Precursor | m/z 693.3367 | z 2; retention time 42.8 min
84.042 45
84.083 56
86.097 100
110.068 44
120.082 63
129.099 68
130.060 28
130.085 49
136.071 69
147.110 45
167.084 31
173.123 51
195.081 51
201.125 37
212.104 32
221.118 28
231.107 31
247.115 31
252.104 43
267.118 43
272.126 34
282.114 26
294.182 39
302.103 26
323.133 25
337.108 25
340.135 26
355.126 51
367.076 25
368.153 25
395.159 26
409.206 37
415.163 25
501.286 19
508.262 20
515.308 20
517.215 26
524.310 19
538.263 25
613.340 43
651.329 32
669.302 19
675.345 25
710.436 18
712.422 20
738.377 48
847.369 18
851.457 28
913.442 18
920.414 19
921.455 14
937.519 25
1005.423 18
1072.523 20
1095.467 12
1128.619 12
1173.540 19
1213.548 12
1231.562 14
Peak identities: y1+ +K = 147.110, y2+ +F = 294.182, y3+ +D = 409.206, y4+ +E = 538.263, y5+ +I = 651.329, y6+ +S = 738.377, y7+ +I = 851.457, y1-H2O+ = 129.099, y1-NH3+ = 130.085, b3-NH3+ = 355.126, b4-H2O+ = 517.215, E-H2O immonium = 84.042, K-NH3 immonium = 84.083, L/I immonium = 86.097, F immonium = 120.082
Rank 1: QENYISIEDFK
How sure: confident, 99%
Mods: none
Monoisotopic mass: 1384.6511 Da
Error: +5.6 ppm
Matched intensity: 38%
Measured neutral mass: 1384.659 Da

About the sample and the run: The sample was digested using trypsin.